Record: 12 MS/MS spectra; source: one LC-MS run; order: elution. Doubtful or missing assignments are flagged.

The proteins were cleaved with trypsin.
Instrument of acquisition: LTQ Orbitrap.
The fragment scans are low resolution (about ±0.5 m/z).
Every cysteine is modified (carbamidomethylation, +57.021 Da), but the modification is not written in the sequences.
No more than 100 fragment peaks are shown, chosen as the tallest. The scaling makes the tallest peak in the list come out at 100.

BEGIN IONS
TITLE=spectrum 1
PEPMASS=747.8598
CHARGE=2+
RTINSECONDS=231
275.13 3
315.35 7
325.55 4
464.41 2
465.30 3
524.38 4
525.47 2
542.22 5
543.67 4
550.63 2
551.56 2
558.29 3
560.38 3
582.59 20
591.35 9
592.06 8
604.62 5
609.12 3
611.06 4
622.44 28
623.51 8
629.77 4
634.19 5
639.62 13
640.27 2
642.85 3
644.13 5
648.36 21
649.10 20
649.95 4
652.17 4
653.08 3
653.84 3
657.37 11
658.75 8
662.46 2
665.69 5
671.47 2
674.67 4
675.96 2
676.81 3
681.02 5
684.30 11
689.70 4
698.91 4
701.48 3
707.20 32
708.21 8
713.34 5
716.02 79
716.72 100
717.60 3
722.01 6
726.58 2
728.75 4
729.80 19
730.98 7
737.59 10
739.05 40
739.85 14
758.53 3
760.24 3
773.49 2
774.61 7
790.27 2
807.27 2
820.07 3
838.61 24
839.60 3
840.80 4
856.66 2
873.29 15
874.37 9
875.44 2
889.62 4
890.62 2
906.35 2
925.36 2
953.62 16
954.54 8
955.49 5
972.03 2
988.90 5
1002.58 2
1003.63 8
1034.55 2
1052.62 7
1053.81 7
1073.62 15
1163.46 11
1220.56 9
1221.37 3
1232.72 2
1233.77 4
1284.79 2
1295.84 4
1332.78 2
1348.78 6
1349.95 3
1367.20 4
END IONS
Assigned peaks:
parent-H2O++ 739.05
y5 622.44
y7 838.61
y11++ 648.36
y8 953.62
b8 873.29
b10 1073.62
y11-H2O++ or b6-H2O 639.62
b6 657.37
y6 737.59
b11 1220.56
b8 13C 874.37
y5 13C 623.51
y8 13C 954.54
y9 1052.62
b3 315.35
b12 1348.78
y11 1295.84
b5-H2O 524.38
y7 13C 839.60
b12 13C 1349.95
b7 758.53
b11 13C 1221.37
b9 1002.58
Leading candidate: AKDQVDTDEAM[+15.9949]KK
Probability correct: 99%
Modified residues: oxidation on M11
Mass error: +1.3 ppm
Intensity explained: 32%

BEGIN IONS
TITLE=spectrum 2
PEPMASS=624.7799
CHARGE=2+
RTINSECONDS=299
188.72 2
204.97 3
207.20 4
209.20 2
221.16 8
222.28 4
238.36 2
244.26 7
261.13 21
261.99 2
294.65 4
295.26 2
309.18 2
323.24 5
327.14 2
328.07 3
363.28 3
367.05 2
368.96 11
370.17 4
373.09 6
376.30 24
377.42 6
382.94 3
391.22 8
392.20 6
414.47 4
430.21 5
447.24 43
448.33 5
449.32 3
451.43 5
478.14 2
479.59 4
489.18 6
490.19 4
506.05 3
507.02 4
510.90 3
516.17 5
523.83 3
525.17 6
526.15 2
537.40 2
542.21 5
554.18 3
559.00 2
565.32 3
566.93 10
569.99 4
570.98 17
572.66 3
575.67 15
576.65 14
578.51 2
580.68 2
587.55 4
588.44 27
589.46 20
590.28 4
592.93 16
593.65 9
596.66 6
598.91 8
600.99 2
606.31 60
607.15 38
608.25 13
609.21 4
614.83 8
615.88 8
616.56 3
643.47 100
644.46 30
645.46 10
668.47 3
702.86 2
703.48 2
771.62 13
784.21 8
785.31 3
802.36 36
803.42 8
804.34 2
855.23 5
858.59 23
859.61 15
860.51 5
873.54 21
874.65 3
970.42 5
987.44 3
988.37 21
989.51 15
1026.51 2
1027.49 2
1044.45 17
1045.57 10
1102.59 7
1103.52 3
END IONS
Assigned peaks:
y6 643.47
b6 606.31
y4 447.24
b8 802.36
y6 13C 644.46
b6-H2O 588.44
y3 376.30
y8 858.59
b10 988.37
b9 873.54
y2 261.13
y10 1044.45
b10 13C 989.51
y8 13C 859.61
y7 771.62
y10 13C 1045.57
parent-H2O++ 615.88
b8 13C 803.42
b4 391.22
b11 1102.59
y3 13C 377.42
y4 13C 448.33
b11 13C 1103.52
a4 363.28
b9 13C 874.65
y10-H2O 1026.51
b7 703.48
b5 478.14
Leading candidate: GM[+15.9949]GESQPVADNK
Probability correct: 99%
Modified residues: oxidation on M2
Mass error: +0.0 ppm
Intensity explained: 56%

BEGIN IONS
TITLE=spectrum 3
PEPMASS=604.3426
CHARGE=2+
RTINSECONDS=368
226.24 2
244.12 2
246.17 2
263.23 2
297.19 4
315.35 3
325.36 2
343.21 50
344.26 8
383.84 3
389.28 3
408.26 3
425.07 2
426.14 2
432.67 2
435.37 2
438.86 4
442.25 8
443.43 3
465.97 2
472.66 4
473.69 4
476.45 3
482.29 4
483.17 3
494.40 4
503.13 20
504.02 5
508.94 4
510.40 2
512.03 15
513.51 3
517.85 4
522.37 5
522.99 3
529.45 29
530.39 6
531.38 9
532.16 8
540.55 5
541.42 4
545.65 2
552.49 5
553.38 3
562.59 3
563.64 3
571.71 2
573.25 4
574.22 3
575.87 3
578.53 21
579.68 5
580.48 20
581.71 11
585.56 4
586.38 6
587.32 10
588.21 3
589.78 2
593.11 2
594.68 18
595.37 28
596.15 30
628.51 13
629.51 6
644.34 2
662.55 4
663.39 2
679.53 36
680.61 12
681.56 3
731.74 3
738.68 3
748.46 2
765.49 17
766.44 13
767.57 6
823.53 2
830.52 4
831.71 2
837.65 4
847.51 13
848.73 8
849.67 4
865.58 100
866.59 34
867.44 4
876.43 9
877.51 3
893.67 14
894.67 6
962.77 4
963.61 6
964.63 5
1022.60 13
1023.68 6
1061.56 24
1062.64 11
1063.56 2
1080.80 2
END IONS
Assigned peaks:
b8 865.58
y3 343.21
b6 679.53
b8 13C 866.59
y5 529.45
parent-H2O++ 595.37
b10 1061.56
b5 580.48
y7 765.49
y9++ 512.03
y8 893.67
y6 628.51
y9 1022.60
b8-H2O 847.51
b6 13C 680.61
b10 13C 1062.64
b10++ 531.38
y4 442.25
y8 13C 894.67
y5 13C 530.39
y9 13C 1023.68
y6 13C 629.51
b3-H2O 297.19
b3 315.35
y2 246.17
y3-H2O 325.36
Leading candidate: GKEQHVSVPVK
Probability correct: 99%
Modified residues: none
Mass error: -1.2 ppm
Intensity explained: 57%

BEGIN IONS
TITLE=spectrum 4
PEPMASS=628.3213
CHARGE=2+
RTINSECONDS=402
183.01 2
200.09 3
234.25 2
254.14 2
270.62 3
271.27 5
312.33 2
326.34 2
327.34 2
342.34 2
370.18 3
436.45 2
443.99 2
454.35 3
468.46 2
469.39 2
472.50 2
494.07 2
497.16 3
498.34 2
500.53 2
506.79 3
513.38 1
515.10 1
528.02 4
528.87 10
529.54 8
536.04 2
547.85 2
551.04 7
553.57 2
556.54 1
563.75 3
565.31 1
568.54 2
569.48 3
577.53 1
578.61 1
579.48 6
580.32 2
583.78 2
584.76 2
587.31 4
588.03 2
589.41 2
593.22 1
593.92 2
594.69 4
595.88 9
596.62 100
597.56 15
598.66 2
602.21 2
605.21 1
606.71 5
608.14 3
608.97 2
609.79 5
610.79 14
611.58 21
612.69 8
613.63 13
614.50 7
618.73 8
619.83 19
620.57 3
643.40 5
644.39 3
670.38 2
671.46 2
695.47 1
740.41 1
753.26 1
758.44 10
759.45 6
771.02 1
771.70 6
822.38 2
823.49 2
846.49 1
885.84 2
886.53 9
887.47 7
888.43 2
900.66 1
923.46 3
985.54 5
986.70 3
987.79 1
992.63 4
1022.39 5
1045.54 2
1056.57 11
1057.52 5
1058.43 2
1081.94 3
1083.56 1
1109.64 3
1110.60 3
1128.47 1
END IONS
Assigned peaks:
y9 1056.57
y6 758.44
y9++ 528.87
y7 886.53
y8 985.54
b3 271.27
y9 13C 1057.52
y5 643.40
b10 1109.64
y8 13C 986.70
b8 923.46
b2 200.09
y2 234.25
Leading candidate: AQAVKDYM[+15.9949]VSK
Probability correct: 98%
Modified residues: oxidation on M8
Mass error: +0.2 ppm
Intensity explained: 15%

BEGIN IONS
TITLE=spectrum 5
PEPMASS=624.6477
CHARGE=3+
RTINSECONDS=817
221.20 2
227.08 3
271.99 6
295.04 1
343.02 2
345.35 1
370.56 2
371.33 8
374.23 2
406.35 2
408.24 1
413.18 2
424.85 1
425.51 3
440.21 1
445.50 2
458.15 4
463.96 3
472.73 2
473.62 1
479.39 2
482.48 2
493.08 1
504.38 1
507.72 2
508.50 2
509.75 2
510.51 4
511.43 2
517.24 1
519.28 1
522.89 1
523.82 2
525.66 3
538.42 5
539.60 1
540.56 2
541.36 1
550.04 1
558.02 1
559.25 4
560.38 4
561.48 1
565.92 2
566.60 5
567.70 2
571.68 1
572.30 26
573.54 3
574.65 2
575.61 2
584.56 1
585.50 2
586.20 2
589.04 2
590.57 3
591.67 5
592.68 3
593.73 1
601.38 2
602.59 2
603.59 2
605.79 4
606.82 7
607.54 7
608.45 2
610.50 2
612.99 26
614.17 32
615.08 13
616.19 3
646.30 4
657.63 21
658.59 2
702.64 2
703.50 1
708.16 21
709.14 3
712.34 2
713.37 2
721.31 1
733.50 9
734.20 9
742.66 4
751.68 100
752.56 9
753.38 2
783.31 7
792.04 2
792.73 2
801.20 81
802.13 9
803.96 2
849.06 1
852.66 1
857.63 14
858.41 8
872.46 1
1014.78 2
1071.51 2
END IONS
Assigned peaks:
y13++ 751.68
y14++ 801.20
y10++ 614.17
y15+++ 572.30
y11++ 657.63
y12++ 708.16
y15++ 857.63
b4 371.33
b3 271.99
b6 559.25
b5 458.15
b7 646.30
y9++ 585.50
Leading candidate: SAIVSTSGNEDCHIILR
Probability correct: 98%
Modified residues: only the fixed ones
Mass error: +0.3 ppm
Intensity explained: 55%

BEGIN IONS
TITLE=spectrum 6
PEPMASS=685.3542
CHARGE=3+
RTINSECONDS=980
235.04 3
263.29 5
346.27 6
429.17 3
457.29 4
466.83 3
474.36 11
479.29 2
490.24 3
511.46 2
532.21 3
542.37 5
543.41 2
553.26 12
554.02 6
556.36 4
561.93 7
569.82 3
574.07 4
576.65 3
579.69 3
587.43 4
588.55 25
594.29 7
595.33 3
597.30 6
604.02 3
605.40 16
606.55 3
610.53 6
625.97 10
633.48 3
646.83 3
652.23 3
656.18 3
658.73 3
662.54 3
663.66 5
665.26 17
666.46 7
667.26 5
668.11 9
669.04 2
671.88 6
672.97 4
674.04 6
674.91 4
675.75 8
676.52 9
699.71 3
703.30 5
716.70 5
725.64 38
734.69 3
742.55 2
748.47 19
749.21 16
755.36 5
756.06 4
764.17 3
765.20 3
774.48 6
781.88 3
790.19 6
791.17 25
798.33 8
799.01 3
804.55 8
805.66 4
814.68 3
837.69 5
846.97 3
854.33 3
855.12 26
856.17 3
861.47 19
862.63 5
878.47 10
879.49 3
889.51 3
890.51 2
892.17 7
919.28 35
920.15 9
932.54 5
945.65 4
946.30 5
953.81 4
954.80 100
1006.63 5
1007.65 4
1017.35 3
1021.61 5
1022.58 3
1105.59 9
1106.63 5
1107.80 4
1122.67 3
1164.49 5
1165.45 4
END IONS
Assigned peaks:
b19++ 954.80
b15++ 725.64
b18++ 919.28
b17++ 855.12
b16++ 791.17
b12-H2O++ 588.55
y8 861.47
y5 605.40
y4 474.36
b13++ 625.97
y6 676.52
y3 346.27
y9 932.54
y8 13C 862.63
b10 1021.61
b11 1122.67
y5 13C 606.55
b6 633.48
b10 13C 1022.58
Leading candidate: KGYVNAFGAITAGQAMQQAK
Probability correct: 98%
Modified residues: none
Mass error: -0.4 ppm
Intensity explained: 46%

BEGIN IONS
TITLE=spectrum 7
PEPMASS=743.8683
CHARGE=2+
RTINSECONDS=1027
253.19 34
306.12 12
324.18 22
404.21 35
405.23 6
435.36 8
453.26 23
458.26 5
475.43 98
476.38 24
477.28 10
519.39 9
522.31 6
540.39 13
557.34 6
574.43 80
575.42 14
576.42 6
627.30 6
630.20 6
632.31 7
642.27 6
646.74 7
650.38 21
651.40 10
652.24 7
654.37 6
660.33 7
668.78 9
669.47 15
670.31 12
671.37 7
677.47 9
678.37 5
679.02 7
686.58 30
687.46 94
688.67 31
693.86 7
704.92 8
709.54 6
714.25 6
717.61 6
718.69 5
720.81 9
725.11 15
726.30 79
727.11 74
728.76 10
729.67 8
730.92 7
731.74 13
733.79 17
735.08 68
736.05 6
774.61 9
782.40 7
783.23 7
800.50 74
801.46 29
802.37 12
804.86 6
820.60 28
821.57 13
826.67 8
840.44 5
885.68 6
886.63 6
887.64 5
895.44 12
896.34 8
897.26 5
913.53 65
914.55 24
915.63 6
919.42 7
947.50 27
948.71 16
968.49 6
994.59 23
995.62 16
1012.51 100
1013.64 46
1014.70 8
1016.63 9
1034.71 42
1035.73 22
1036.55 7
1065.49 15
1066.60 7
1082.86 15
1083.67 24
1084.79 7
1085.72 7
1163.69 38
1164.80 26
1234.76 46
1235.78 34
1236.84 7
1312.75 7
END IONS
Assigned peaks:
b9 1012.51
y4 475.43
y6 687.46
y5 574.43
y7 800.50
parent-H2O++ 735.08
b8 913.53
b9 13C 1013.64
y11 1234.76
y9 1034.71
y10 1163.69
y3 404.21
b2 253.19
y11 13C 1235.78
y12++ 686.58
y7 13C 801.46
y8 947.50
y10 13C 1164.80
b8 13C 914.55
y4 13C 476.38
b10 1083.67
b9-H2O 994.59
b4 453.26
b3 324.18
y9 13C 1035.73
b9-H2O 13C 995.62
y6-H2O or b6-H2O 669.47
b10-H2O 1065.49
y5 13C 575.42
b5 540.39
b3-H2O 306.12
b8-H2O 895.44
y9-H2O 1016.63
b8-H2O 13C 896.34
b4-H2O 435.36
b10 13C 1084.79
b10-H2O 13C 1066.60
b12 1312.75
b5-H2O 522.31
y3 13C 405.23
y5-NH3 557.34
y4-NH3 458.26
Leading candidate: DHAESFLLVANDR
Probability correct: 99%
Modified residues: none
Mass error: +0.6 ppm
Intensity explained: 66%

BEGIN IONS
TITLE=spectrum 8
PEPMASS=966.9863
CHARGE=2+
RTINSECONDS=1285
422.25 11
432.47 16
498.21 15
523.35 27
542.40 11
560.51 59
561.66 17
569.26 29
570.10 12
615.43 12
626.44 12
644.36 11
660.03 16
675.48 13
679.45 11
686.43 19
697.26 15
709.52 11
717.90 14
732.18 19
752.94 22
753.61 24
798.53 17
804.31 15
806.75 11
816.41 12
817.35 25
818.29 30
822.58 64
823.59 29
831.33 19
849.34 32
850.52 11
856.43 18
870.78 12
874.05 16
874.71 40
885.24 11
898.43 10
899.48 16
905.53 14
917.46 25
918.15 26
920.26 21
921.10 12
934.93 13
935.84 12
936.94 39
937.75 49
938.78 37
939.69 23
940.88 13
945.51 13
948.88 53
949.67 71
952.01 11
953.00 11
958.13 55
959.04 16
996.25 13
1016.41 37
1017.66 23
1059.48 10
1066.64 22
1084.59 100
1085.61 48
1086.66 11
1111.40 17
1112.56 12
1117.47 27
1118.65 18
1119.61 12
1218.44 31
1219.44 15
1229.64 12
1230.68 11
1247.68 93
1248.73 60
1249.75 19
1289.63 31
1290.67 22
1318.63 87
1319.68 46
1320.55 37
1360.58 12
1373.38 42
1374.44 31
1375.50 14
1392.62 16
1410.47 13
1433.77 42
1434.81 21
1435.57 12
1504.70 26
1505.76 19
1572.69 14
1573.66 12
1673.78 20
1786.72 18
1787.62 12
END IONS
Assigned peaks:
y9 1084.59
y10 1247.68
y11 1318.63
y7 822.58
y10 13C 1248.73
y5 560.51
parent-H2O++ 958.13
y8 937.75
y9 13C 1085.61
y11 13C 1319.68
y12 1433.77
y8 13C 938.78
b8 849.34
y7 13C 823.59
y13 1504.70
y16++ 917.46
y13++ 752.94
y9-H2O 1066.64
y12 13C 1434.81
b15 1673.78
b7 686.43
y13 13C 1505.76
b16 1786.72
y5 13C 561.66
b10 1111.40
y15++ 874.05
y4 432.47
y11++ 660.03
b14 1572.69
y6 675.48
b16 13C 1787.62
b10 13C 1112.56
y10-H2O 1229.64
b6 615.43
b14 13C 1573.66
b8 13C 850.52
y5-H2O 542.40
y10-H2O 13C 1230.68
Leading candidate: VSLEADAYFDFDKATLK
Probability correct: 99%
Modified residues: none
Mass error: +3.3 ppm
Intensity explained: 49%

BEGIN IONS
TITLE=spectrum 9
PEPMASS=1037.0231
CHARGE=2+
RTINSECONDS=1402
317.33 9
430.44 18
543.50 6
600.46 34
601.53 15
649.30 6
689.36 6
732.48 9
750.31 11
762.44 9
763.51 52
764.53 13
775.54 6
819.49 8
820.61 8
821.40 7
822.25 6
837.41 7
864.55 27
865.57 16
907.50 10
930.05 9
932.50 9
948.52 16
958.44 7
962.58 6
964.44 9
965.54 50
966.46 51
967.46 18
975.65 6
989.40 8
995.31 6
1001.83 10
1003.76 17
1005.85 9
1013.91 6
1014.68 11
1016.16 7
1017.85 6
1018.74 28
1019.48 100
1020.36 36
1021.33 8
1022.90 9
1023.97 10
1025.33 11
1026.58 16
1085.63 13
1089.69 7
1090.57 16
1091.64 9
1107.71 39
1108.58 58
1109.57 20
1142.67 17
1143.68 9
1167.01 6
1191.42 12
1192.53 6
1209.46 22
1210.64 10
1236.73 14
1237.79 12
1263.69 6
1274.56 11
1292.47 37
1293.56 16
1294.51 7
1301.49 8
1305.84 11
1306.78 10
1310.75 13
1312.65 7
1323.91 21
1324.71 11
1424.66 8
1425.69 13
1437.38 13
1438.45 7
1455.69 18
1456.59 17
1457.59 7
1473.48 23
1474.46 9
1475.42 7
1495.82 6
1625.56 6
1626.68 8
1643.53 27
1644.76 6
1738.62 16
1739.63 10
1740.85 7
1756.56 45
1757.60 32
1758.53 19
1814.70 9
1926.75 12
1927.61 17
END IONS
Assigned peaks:
b10-H2O 1019.48
b11 1108.58
y7 763.51
b9 966.46
y9 965.54
y11 1107.71
b13-H2O 1292.47
b10-H2O 13C 1020.36
y6 600.46
y8 864.55
b14 1473.48
b12 1209.46
y13 1323.91
b11 13C 1109.57
b9 13C 967.46
b14-H2O 1455.69
y4 430.44
b14-H2O 13C 1456.59
b11-H2O or y11-NH3 1090.57
b13-H2O 13C 1293.56
b9-H2O or y9-NH3 948.52
y8 13C 865.57
y6 13C 601.53
y12 1236.73
b13 1310.75
y7 13C 764.53
b12-H2O 1191.42
y12 13C 1237.79
y13-H2O 1305.84
b7 750.31
b12 13C 1210.64
y19++ 1001.83
y13-H2O 13C 1306.78
b14 13C 1474.46
b7-H2O 732.48
y3 317.33
b8-H2O 819.49
y14 1424.66
b8 837.41
y11-H2O 1089.69
b6 649.30
y5 543.50
b12-H2O 13C 1192.53
y15 1495.82
Leading candidate: ADIDYATSEAATTYGIIGIK
Probability correct: 99%
Modified residues: none
Mass error: +0.1 ppm
Intensity explained: 60%

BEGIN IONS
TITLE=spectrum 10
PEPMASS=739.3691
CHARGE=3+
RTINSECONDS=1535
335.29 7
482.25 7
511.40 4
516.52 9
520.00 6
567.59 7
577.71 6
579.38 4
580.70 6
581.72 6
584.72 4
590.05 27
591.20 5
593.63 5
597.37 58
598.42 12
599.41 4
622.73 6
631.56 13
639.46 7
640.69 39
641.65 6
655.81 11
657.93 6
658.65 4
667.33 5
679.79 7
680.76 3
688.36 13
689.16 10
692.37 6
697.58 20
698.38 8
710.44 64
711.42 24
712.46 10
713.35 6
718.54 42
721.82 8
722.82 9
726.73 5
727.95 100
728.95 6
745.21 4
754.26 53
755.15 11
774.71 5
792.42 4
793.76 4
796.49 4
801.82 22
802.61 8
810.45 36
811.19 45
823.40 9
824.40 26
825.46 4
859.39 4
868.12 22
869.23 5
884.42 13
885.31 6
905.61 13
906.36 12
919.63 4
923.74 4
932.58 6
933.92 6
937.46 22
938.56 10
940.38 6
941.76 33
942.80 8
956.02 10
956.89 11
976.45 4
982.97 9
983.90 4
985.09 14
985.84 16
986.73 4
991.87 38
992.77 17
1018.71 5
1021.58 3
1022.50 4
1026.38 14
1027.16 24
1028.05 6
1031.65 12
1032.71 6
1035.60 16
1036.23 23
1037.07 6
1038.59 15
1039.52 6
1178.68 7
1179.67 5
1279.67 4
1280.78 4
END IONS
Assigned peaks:
y6 710.44
y5 597.37
b13++ 754.26
b11++ 640.69
b14++ 810.45
b16++ 941.76
b10++ 590.05
y6 13C 711.42
b15++ 868.12
y8 937.46
b12++ 697.58
b18++ 1035.60
y9 1038.59
b17++ 985.09
b12-H2O++ 688.36
b11-H2O++ 631.56
b8 884.42
y5 13C 598.42
b9 1031.65
y8 13C 938.56
y7 823.40
b9++ 516.52
y3 335.29
b10 1178.68
y4 482.25
y6-H2O 692.37
b9 13C 1032.71
b8 13C 885.31
y9 13C 1039.52
y9++ 520.00
b10 13C 1179.67
b11 1279.67
Leading candidate: RPEALTTDFFTNLLDM[+15.9949]STK
Probability correct: 99%
Modified residues: oxidation on M16
Mass error: +1.1 ppm
Intensity explained: 45%

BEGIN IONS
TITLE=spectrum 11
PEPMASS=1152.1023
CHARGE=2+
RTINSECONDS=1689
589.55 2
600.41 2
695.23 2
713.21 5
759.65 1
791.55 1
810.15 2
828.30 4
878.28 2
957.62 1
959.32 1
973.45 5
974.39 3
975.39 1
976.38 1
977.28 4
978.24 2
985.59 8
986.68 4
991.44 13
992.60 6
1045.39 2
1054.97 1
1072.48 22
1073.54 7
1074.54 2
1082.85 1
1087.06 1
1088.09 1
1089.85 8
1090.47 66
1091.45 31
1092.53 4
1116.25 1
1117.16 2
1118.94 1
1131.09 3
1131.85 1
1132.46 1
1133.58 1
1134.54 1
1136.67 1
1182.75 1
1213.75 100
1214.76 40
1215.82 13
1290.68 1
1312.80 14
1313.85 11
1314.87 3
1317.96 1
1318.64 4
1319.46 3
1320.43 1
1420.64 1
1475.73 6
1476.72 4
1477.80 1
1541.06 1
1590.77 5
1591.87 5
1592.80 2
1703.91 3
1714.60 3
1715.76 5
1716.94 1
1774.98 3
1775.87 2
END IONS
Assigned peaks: nothing assigned
Leading candidate: none found

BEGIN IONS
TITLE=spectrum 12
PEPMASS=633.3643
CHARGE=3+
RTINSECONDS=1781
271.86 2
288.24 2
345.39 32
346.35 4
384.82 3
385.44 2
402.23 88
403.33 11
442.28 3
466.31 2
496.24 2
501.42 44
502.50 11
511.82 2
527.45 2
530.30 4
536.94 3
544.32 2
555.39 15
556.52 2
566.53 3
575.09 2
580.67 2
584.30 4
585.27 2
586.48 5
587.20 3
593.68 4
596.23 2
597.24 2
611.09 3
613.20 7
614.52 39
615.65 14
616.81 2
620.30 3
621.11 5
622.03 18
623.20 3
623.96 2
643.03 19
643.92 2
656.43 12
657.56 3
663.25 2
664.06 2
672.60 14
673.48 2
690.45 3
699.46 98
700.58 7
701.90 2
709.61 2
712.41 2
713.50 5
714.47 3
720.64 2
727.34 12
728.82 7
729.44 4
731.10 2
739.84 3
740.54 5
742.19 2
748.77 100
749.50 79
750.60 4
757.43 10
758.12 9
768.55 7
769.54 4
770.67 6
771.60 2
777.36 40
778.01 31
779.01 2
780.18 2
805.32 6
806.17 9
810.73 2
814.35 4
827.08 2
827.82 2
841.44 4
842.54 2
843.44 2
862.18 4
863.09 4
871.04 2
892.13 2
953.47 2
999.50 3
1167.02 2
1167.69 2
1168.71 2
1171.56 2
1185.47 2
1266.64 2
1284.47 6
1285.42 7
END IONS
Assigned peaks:
b14++ 699.46
y4 402.23
y5 501.42
b16++ 777.36
y6 614.52
y3 345.39
b13++ 643.03
y12++ 622.03
b6 555.39
y13++ 672.60
y6 13C 615.65
b7 656.43
b8 727.34
y4 13C 403.33
y5 13C 502.50
y15++ 757.43
b17++ 806.17
y11++ 586.48
y7 713.50
b7 13C 657.56
b5 442.28
b6 13C 556.52
y2 288.24
b10 953.47
y11 1171.56
Leading candidate: ASLLGLTAPEMTVLVGGLR
Probability correct: 99%
Modified residues: none
Mass error: +0.2 ppm
Intensity explained: 54%